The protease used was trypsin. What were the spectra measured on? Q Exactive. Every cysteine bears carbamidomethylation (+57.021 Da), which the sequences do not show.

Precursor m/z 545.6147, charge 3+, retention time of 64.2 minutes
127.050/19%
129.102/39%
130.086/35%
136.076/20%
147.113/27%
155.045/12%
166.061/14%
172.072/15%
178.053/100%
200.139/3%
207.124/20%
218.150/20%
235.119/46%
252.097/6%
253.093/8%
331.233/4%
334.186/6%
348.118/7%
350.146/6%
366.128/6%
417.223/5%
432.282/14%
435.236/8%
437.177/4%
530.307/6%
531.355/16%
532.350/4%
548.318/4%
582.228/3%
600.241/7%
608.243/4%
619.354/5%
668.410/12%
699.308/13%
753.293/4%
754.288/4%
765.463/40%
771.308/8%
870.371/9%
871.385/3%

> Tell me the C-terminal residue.
Lysine, i.e. K.

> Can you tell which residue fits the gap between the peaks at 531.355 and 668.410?
The residue mass of histidine (H) is 137.059, which matches the gap of 137.055.

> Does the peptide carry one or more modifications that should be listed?
Modifications to report: none.

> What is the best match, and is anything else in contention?
GNPHDSYVPHVTIAK
Chance of being right: 0.99

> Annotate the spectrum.
| m/z | ion |
|---|---|
| 235.119 | internal-PH |
| 765.463 | y7 |
| 129.102 | y1-H2O |
| 130.086 | y1-NH3 |
| 147.113 | y1 |
| 207.124 | internal-PH-CO |
| 136.076 | immonium Y |
| 218.150 | y2 |
| 531.355 | y5 |
| 172.072 | b2 |
| 432.282 | y4 |
| 699.308 | internal-PHDSYV |
| 155.045 | b2-NH3 |
| 668.410 | y6 |
| 870.371 | b8 |
| 435.236 | internal-PHVT |
| 253.093 | internal-HD |
| 771.308 | b7 |
| 348.118 | internal-DSY-H2O |
| 600.241 | internal-PHDSY |
| 334.186 | internal-VPH |
| 350.146 | internal-PHD |
| 366.128 | internal-DSY |
| 252.097 | b3-NH3 |
| 619.354 | internal-PHVTIA |
| 437.177 | internal-PHDS |
| 753.293 | b7-H2O |
| 331.233 | y3 |
| 608.243 | b6 |
| 548.318 | internal-PHVTI |
| 200.139 | y2-H2O |